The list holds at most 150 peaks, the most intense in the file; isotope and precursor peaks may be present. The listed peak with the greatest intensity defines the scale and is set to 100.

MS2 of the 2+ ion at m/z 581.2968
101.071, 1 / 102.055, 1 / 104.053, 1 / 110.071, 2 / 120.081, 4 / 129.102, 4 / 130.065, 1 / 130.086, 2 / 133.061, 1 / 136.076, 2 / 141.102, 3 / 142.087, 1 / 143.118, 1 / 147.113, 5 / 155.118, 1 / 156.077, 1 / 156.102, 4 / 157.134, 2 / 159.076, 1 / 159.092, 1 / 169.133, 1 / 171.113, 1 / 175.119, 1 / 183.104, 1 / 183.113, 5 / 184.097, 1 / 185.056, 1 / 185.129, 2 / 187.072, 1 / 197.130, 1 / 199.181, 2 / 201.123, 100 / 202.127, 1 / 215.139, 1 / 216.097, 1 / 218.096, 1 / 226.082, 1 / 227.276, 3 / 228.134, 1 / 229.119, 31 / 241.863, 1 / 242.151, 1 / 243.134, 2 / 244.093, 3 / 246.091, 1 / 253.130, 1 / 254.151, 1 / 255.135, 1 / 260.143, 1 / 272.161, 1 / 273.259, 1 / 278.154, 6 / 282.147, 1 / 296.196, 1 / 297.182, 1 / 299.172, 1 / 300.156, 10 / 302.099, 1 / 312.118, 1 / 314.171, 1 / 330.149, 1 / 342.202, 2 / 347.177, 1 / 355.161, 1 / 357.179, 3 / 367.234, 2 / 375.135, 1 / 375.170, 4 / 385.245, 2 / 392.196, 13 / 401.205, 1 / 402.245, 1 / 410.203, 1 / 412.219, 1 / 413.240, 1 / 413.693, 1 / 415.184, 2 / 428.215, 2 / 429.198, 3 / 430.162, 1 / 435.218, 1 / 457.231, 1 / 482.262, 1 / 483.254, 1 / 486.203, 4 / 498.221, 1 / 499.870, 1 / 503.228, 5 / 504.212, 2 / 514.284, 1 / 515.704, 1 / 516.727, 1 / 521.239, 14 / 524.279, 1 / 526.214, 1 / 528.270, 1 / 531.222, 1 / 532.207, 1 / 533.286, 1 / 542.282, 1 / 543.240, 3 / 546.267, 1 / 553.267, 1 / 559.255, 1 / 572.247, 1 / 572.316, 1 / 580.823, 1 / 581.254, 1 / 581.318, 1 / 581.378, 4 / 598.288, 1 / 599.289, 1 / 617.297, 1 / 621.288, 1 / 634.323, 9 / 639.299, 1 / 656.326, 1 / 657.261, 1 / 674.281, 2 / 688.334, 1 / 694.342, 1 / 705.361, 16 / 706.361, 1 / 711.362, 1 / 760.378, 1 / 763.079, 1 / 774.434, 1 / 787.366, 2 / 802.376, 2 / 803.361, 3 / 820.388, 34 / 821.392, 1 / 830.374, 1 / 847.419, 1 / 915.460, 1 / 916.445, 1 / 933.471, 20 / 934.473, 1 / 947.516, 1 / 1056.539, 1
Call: DIIDAIENMK
Match confidence: 0.99
Other candidates: none found
Molecular formula: C49H84N12O18S | Error: +3.7 ppm | Precursor neutral mass: 1160.579 Da | Stretches of unproven order: D1-I2
Assigned peaks: 201.123 -> a2; 820.388 -> y7; 229.119 -> b2; 933.471 -> y8; 705.361 -> y6; 521.239 -> y4; 392.196 -> y3; 300.156 -> int(IDA); 634.323 -> y5; 278.154 -> y2; 147.113 -> y1; 503.228 -> y4-H2O; 129.102 -> y1-H2O; 375.170 -> y3-NH3; 357.179 -> int(IEN); 429.198 -> int(DAIE); 244.093 -> int(EN); 803.361 -> y7-NH3; 342.202 -> b3; 157.134 -> int(AI-CO); 802.376 -> y7-H2O; 130.086 -> y1-NH3; 504.212 -> y4-NH3; 243.134 -> int(IE); 185.129 -> int(AI); 428.215 -> int(AIEN); 187.072 -> int(DA); 821.392 -> y7 isotope; 413.240 -> int(IIDA); 916.445 -> y8-NH3; 457.231 -> b4; 104.053 -> Imm-M; 218.096 -> int(NM-CO); 528.270 -> b5; 246.091 -> int(NM); 215.139 -> int(IE-CO); 375.135 -> int(ENM); 102.055 -> Imm-E; 260.143 -> y2-H2O; 226.082 -> int(EN-H2O); 617.297 -> y5-NH3; 314.171 -> int(AIE); 202.127 -> a2 isotope; 934.473 -> y8 isotope; 688.334 -> y6-NH3; 216.097 -> int(EN-CO); 159.076 -> int(DA-CO); 706.361 -> y6 isotope; 915.460 -> y8-H2O

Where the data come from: Peptides were generated by digestion with trypsin. Frag. method: HCD.